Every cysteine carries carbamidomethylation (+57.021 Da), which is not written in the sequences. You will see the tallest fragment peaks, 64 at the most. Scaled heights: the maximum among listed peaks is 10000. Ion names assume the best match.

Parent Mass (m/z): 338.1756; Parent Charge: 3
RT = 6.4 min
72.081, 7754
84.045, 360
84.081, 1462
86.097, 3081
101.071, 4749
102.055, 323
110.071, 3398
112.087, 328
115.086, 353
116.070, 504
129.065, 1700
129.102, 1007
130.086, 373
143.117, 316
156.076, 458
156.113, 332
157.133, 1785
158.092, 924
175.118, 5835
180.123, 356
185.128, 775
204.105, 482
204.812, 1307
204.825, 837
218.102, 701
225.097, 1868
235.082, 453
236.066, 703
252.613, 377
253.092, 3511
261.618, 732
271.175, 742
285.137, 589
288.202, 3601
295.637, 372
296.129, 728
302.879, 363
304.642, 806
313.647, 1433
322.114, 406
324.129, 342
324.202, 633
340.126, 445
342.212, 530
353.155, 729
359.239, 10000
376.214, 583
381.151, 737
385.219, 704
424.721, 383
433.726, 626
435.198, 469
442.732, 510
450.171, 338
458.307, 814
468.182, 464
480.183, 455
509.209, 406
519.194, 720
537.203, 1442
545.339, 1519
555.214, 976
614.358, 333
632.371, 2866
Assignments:
  359.239 y3
  72.081 immonium V
  175.118 y1
  101.071 a2
  288.202 y2
  253.092 int(DH)
  110.071 immonium H
  86.097 immonium L/I
  632.371 y6
  225.097 int(HS)
  157.133 int(AI-CO)
  129.065 b2
  545.339 y5
  537.203 b6-H2O
  555.214 b6
  158.092 y1-NH3
  458.307 y4
  185.128 int(AI)
  271.175 y2-NH3
  381.151 b4
  353.155 a4
  385.219 y7^2
  433.726 y8-H2O^2
  376.214 y7-H2O^2
  342.212 y3-NH3
  442.732 y8^2
  468.182 b5
  340.126 int(DHS)
  322.114 int(DHS-H2O)
  180.123 y3^2
  324.129 int(ADH)
  450.171 b5-H2O
  614.358 y6-H2O
  112.087 immonium R-NH3
Peptide call: GADHSSVAIR [very strong, 99%]
Monoisotopic mass: 1011.5098 Da
Error: -4.7 ppm
Explained intensity: 78%
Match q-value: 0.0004
Source protein: Putative mitochondrial transporter UCP3 (Ucp3, P56501)
Taxon: Mus musculus
Precursor neutral mass: 1011.505 Da

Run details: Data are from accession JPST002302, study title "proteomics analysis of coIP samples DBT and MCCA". Sample: Mus musculus. Sample conditions: genotype: wild type; treatment: anti-MCCA antibody pull-down. The peptides result from digestion with trypsin. Fragmentation: HCD; instrument: Q Exactive.